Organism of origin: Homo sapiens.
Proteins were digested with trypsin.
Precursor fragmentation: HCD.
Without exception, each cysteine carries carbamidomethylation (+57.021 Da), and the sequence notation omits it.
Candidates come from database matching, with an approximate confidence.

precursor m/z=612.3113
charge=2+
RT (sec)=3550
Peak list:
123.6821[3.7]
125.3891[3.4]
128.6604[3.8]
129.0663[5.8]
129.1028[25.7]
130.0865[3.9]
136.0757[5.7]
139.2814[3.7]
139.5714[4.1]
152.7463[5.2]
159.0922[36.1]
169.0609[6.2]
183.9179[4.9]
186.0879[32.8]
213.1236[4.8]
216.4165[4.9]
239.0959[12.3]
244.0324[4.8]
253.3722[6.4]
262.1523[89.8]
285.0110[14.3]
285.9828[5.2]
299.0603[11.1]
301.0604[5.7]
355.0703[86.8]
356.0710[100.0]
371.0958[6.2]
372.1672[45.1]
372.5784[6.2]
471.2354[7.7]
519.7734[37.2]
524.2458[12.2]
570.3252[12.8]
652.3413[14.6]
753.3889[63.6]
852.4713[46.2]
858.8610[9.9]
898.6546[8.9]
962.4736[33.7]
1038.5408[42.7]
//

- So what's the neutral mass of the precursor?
  The expression (m/z − 1.00728) × 2 evaluates to 1222.608 Da.

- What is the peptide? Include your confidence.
  GQWVTKFDSR [near certain, 99%]

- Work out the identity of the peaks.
  262.1523 y2 | 524.2458 y4 | 652.3413 y5 | 753.3889 y6 | 1038.5408 y8 | 519.7734 y8^2 | 186.0879 b2 | 372.1672 b3 | 471.2354 b4 | 962.4736 b8 | 169.0609 b2-NH3 | 159.0922 immonium W

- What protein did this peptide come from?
  Pigment epithelium-derived factor (SERPINF1, P36955), residues 215 to 224.